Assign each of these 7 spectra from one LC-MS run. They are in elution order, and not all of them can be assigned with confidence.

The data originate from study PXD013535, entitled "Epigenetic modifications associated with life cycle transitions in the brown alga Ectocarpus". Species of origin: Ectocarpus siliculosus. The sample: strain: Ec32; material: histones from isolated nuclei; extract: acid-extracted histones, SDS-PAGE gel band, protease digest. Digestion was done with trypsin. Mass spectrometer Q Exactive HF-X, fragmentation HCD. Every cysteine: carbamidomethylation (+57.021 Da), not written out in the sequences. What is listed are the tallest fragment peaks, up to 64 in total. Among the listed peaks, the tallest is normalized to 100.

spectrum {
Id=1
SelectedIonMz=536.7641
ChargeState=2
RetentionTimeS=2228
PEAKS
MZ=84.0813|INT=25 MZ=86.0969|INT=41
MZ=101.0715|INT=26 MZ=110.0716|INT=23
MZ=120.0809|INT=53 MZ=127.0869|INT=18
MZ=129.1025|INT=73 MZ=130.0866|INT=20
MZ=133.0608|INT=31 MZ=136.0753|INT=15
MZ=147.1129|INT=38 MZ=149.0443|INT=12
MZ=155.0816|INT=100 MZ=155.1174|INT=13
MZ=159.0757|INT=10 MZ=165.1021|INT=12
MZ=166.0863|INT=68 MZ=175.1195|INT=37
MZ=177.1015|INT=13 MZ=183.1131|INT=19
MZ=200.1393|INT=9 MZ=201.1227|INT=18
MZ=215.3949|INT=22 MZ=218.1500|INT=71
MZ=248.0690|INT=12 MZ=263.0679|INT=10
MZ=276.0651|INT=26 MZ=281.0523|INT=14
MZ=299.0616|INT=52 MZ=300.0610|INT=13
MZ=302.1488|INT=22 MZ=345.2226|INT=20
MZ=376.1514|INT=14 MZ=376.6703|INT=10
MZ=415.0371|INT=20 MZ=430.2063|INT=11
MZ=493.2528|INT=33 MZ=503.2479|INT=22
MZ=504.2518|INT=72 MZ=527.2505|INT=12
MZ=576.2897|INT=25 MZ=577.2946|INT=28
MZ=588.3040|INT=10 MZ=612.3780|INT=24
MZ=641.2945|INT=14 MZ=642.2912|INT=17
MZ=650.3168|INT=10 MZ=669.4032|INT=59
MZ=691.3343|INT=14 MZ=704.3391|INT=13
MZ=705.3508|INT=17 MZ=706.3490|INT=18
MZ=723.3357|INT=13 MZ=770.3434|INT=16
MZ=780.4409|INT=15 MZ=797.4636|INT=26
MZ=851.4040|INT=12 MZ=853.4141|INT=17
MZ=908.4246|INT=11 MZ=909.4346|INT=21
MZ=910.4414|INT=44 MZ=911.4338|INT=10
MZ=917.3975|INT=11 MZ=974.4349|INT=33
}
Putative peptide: DCQGPGIAVR
ID confidence: 0.85
Alternative assignments: none found
Precursor mass error: +0.5 ppm
Measured neutral mass: 1071.514 Da
Marked peaks: y7 669.4032 | imm(L/I) 86.0969 | y1 175.1195 | y8 797.4636 | b2 276.0651 | imm(Q) 101.0715 | y6 612.3780 | y3 345.2226 | y8-17 780.4409 | a2 248.0690

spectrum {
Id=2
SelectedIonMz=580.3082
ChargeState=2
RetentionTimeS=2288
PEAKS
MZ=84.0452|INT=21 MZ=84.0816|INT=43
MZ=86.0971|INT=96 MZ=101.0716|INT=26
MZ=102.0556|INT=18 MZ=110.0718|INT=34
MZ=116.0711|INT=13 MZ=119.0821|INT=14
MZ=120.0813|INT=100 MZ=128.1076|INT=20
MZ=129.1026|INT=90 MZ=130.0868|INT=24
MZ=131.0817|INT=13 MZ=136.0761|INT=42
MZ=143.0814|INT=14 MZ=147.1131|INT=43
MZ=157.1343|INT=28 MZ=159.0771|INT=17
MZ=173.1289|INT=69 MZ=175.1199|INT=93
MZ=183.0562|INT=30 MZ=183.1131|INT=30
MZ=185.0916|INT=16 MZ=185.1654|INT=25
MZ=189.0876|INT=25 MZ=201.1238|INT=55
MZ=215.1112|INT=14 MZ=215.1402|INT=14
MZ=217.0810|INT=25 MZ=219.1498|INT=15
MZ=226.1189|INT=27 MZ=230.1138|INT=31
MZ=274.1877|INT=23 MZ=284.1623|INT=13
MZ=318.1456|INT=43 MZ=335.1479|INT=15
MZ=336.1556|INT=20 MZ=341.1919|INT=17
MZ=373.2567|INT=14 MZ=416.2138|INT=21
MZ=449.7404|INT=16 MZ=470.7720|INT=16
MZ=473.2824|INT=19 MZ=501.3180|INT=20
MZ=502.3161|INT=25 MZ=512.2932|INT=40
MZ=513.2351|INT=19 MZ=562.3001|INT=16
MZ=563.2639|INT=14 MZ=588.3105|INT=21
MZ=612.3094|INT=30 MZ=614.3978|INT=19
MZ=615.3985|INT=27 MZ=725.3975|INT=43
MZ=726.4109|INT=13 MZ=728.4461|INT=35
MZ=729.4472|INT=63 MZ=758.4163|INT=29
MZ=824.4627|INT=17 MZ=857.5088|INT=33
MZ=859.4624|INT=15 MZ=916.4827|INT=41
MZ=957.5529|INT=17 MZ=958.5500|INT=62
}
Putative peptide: STFVLVGDHGK
ID confidence: 0.95
Alternative assignments: none found
Precursor mass error: -1.3 ppm
Measured neutral mass: 1158.602 Da
Marked peaks: imm(F) 120.0813 | imm(L/I) 86.0971 | y1-18 129.1026 | imm(K-17) 84.0816 | b3-18 318.1456 | y7 725.3975 | y1 147.1131 | imm(H) 110.0718 | y6 612.3094 | b2 189.0876 | y1-17 130.0868 | b3 336.1556 | y5 513.2351 | y3 341.1919 | y8 824.4627
Likely co-fragmented peptide: VTTQNLQVVR (2+, m/z 579.34): y1 175.1199 | b2 201.1238 | y2 274.1877 | y3 373.2567 | y4 501.3180 | y5 614.3978 | y6 728.4461 | y8 957.5529

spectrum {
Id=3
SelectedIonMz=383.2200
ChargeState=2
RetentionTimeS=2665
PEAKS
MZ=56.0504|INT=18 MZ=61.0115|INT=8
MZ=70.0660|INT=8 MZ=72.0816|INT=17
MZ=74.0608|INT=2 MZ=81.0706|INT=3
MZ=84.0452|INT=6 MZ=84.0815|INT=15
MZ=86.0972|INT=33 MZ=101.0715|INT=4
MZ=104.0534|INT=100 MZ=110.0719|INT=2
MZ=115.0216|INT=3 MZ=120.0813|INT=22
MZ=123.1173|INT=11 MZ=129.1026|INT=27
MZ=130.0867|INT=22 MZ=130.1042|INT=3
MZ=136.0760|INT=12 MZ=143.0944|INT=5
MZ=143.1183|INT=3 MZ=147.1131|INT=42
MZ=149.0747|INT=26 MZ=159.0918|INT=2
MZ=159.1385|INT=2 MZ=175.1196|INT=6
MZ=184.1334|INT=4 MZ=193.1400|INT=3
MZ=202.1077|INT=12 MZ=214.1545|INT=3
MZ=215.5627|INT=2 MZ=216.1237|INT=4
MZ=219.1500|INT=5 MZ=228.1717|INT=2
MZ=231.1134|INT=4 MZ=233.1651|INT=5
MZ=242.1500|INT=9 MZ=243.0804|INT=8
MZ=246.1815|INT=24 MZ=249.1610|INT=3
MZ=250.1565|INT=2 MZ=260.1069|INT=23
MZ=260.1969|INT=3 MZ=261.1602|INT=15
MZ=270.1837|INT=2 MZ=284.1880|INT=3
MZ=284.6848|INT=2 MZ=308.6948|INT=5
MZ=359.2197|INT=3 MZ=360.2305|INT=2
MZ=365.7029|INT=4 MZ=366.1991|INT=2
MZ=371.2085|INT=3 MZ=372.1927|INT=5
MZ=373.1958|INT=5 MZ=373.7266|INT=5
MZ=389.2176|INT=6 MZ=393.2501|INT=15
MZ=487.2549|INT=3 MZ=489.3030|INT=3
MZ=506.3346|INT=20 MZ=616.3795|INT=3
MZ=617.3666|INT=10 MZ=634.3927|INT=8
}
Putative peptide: no peptide assigned
Measured neutral mass: 764.425 Da

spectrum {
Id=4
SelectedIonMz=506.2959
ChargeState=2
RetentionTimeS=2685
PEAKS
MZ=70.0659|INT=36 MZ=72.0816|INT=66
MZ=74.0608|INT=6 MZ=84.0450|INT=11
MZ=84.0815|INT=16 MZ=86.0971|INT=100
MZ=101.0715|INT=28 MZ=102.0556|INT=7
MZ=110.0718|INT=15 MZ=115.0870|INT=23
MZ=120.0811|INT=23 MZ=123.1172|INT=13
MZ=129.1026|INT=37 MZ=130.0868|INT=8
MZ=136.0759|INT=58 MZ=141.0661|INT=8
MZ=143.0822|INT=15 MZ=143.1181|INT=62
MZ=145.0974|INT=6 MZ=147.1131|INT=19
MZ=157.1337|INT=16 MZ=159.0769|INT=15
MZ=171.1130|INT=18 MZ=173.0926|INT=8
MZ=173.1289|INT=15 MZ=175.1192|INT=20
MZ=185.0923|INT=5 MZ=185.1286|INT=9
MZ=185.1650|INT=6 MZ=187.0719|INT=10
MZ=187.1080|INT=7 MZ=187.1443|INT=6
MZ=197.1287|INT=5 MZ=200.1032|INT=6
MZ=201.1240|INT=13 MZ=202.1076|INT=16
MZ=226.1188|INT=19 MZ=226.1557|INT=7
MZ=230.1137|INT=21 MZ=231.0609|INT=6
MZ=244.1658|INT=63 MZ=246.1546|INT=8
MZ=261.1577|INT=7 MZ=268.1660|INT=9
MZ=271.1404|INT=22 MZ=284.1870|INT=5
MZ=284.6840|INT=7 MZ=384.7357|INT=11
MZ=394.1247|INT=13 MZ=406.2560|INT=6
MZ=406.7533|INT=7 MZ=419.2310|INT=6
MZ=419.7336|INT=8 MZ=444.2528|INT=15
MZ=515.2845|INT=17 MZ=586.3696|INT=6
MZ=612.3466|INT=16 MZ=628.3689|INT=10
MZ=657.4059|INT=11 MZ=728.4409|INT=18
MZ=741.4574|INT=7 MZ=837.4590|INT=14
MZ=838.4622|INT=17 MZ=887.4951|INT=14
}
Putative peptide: AAQLLGVDPK
ID confidence: 0.90
Alternative assignments: none found
Precursor mass error: +1.2 ppm
Measured neutral mass: 1010.577 Da
Marked peaks: imm(L/I) 86.0971 | imm(V) 72.0816 | y2 244.1658 | y1-18 129.1026 | imm(P) 70.0659 | imm(Q) 101.0715 | a2 115.0870 | b3 271.1404 | y1 147.1131 | y5 515.2845 | imm(K-17) 84.0815 | b2 143.0822 | imm(Q-17) 84.0450 | y6 628.3689 | y1-17 130.0868 | y7 741.4574 | y2-18 226.1557

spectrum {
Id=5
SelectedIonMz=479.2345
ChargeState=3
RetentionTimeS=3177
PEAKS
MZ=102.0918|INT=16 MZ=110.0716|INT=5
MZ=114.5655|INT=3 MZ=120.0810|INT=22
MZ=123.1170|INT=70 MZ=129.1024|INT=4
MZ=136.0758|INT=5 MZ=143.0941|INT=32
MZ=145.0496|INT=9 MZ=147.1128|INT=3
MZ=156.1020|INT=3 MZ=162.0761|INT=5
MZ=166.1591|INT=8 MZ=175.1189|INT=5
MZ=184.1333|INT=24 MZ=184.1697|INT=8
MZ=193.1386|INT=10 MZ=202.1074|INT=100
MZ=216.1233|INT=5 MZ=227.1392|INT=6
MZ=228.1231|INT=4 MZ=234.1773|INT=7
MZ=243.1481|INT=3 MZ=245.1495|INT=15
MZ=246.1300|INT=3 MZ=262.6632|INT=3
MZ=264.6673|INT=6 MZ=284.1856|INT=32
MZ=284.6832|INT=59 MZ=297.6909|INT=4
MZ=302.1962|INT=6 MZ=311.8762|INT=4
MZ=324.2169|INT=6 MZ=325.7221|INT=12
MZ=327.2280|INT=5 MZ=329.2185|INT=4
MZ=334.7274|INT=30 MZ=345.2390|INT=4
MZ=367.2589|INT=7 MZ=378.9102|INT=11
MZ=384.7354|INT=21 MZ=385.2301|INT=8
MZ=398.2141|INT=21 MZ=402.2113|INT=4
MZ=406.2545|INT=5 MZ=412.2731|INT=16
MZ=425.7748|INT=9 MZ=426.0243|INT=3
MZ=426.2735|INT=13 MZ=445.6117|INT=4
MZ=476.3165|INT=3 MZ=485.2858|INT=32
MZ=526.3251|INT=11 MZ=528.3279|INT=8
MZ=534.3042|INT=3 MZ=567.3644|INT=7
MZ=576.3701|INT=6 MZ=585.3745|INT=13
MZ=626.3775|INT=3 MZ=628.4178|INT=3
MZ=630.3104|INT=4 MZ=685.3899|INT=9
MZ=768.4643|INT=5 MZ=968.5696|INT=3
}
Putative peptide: unidentified
Measured neutral mass: 1434.682 Da

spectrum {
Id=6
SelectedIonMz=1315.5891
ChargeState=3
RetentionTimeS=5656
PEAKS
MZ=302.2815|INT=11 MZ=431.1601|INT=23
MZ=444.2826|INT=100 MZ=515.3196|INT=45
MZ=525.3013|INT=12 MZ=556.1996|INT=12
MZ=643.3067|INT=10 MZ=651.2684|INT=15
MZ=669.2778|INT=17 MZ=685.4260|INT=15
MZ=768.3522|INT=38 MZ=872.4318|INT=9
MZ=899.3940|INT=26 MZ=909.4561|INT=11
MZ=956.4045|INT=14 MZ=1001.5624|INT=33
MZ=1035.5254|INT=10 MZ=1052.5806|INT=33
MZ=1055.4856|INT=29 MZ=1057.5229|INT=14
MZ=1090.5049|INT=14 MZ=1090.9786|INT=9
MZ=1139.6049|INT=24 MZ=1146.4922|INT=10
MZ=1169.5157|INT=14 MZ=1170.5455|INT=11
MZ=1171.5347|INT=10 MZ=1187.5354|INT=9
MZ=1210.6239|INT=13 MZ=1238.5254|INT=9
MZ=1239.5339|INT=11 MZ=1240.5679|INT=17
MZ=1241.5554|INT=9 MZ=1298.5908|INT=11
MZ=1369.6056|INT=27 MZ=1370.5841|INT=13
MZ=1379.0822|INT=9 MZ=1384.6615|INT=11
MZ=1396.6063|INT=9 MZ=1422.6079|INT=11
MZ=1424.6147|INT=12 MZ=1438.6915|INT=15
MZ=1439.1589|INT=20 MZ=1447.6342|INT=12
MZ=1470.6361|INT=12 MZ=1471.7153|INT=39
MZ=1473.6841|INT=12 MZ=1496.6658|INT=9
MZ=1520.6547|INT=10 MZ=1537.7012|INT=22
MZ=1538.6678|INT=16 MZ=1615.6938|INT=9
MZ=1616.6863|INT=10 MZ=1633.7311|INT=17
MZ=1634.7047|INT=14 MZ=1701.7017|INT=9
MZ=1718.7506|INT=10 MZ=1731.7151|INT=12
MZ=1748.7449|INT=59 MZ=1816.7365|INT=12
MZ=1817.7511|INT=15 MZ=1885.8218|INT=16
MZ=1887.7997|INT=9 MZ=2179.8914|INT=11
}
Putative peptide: not identified
Measured neutral mass: 3943.745 Da

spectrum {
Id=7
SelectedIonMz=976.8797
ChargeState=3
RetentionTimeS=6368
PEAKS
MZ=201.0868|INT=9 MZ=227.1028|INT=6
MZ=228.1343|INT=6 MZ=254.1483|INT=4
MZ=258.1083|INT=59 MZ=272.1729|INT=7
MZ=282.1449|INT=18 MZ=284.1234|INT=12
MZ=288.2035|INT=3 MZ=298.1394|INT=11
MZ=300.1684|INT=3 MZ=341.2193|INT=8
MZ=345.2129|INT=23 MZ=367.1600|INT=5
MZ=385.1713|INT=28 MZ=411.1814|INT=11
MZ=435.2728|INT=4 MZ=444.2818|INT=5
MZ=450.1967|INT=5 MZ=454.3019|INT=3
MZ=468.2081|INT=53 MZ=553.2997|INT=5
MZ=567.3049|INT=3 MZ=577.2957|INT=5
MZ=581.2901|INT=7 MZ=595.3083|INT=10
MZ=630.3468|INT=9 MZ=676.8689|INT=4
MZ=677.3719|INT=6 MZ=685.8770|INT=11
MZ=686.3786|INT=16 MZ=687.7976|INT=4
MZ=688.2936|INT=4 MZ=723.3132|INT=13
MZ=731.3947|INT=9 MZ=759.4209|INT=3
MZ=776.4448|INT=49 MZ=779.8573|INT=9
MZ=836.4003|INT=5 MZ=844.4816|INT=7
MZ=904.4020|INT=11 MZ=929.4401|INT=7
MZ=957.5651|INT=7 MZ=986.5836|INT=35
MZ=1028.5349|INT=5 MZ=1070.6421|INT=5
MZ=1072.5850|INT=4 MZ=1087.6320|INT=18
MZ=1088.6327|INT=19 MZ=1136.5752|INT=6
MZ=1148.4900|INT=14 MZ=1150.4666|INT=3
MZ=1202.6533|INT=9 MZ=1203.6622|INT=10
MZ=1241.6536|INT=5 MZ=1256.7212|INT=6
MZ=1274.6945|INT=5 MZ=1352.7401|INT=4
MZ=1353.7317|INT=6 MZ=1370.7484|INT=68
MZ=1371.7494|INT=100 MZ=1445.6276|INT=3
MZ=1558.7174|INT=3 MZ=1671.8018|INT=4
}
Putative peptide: unidentified
Measured neutral mass: 2927.617 Da